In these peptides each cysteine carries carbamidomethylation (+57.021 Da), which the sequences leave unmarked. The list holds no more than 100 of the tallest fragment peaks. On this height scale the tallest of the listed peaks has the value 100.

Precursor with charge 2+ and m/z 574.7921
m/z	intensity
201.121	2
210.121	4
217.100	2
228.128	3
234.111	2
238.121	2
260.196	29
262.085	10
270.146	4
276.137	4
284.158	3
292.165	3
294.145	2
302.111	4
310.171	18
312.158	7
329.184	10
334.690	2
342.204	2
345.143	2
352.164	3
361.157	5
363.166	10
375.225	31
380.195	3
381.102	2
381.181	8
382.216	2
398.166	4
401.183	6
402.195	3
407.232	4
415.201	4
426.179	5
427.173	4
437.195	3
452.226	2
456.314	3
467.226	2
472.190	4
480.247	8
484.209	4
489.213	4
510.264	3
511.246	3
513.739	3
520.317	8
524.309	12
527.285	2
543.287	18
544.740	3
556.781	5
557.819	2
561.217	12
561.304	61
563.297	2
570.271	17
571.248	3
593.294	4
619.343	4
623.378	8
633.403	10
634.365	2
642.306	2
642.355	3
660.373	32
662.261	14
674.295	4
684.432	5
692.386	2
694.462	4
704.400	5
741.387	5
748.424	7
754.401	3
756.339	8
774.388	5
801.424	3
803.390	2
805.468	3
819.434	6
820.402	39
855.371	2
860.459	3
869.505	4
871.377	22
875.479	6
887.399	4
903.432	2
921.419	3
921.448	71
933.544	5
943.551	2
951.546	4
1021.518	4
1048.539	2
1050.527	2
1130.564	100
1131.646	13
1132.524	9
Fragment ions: 210.121 b2-H2O, 260.196 y2, 262.085 internal TC, 312.158 b3-NH3, 329.184 b3, 361.157 internal VTC, 375.225 y3, 401.183 internal VWD, 402.195 y6-NH3++, 415.201 internal WDL, 452.226 y7-H2O++, 472.190 b4-NH3, 489.213 b4, 543.287 y4-H2O, 561.217 internal CVWD, 561.304 y4, 570.271 b5-H2O, 642.355 y5-H2O, 660.373 y5, 820.402 y6, 871.377 b7-H2O, 903.432 y7-H2O, 921.448 y7
Leading candidate: QVTCVWDLK
Estimated confidence: 99%
PTMs: only the fixed ones | Calculated monoisotopic mass: 1147.5696 Da | Mass error: +0.1 ppm | Taxon: Caulobacter vibrioides | Precursor neutral mass: 1147.570 Da | Termini: one end was not made by the enzyme | Order not shown by the fragments: Q1-V2, L8-K9

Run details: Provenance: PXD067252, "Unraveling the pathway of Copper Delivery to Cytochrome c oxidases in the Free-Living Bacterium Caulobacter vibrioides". Species sampled: Caulobacter vibrioides NA1000. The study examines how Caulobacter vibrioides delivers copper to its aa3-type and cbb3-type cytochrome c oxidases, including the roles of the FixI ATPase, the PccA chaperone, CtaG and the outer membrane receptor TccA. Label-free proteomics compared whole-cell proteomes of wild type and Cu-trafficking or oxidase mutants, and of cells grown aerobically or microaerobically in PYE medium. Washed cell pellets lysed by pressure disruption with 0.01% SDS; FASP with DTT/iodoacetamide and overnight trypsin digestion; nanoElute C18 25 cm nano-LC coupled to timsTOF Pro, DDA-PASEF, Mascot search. Sample conditions: strain: NA1000; material: whole cells. Proteolysis was carried out with trypsin. Instrument = timsTOF Pro.